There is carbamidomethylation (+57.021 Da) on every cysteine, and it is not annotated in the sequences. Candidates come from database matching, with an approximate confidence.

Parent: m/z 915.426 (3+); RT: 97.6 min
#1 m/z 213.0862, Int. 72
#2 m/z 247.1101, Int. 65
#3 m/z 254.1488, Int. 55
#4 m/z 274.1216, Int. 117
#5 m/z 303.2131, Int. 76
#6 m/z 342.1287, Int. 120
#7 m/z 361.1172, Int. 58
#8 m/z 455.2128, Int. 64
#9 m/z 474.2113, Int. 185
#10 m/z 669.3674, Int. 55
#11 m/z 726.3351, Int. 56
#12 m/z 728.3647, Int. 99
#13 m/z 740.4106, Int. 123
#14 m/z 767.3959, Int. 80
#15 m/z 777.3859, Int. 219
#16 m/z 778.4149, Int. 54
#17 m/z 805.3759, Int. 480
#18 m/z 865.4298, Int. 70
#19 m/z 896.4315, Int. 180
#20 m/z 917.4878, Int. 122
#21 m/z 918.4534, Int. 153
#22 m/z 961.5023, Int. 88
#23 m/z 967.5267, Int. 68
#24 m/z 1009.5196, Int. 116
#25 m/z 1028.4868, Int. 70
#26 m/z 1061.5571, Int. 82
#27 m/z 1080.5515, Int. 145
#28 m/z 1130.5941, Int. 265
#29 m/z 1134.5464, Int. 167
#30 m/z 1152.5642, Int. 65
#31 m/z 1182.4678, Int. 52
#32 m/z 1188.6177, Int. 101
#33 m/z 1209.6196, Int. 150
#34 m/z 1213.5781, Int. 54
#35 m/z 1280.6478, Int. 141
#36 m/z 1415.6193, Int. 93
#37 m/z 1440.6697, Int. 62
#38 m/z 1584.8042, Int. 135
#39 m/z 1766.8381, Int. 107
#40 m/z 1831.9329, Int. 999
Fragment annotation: 474.2113 -> b4; 805.3759 -> b7; 918.4534 -> b8; 1152.5642 -> b10; 728.3647 -> y6-CH4SO; 865.4298 -> y7-CH4SO; 1028.4868 -> y8-CH4SO; 1213.5781 -> y10-CH4SO; 1134.5464 -> b10-H2O; 777.3859 -> a7
Match: RGEMPPHIFSISDNAYHNM(+15.99)LQDR
Estimated confidence: low, 60%
Neutral mass: 2743.256 Da

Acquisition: Source organism: Schistosoma mansoni. Experimental condition: material: male posterior third (back end); time: adult, 45 days after mouse infection; sex: male. The enzyme used for digestion was trypsin.